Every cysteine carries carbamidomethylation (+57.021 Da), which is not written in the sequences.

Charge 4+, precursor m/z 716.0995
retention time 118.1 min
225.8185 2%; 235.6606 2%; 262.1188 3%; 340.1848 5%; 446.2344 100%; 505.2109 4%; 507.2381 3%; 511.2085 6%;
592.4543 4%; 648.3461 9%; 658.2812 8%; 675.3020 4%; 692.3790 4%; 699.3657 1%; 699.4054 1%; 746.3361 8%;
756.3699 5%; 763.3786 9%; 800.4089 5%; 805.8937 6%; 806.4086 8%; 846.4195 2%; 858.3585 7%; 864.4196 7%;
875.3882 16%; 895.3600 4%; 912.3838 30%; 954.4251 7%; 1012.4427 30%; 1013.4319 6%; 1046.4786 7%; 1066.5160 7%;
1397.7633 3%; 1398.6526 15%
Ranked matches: {"FNLM(ox)DFAGPLEVLTTALHEANDPSSR": "90%"}
Molecular formula: C125H193N33O42S
Calculated mass: 2860.3702 Da
Error: -0.4 ppm
From protein: DJ-1/PfpI domain-containing protein (SMACR_00892, A0A8S8ZPG9)
Protein positions: 23-48
Residues whose order the peaks leave open: F1-N2, L3-G8, P9-E11, T14-L17, N21-D22, P23-R26
Peak identities:
b2 262.12
PLE internal 340.18
y4 446.23
b4-NH3 505.21
y6-NH3 658.28
y6 675.30
y7 746.34
y14 2+ 756.37
y15 2+ 805.89
y8-NH3 858.36
y8 875.39
b8-NH3 895.36
b8 912.38
y9 1012.44
y13 1398.65

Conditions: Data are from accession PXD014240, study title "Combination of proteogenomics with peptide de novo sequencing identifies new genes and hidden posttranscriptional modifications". Source species: Sordaria macrospora. The sample: strain: R19027 (wild type); genotype: wild type; genome: PRJNA391581; material: mycelium; time: 7 days; medium: BMM liquid medium; method: trypsin digestion, pH 8. Peptides were generated by digestion with trypsin.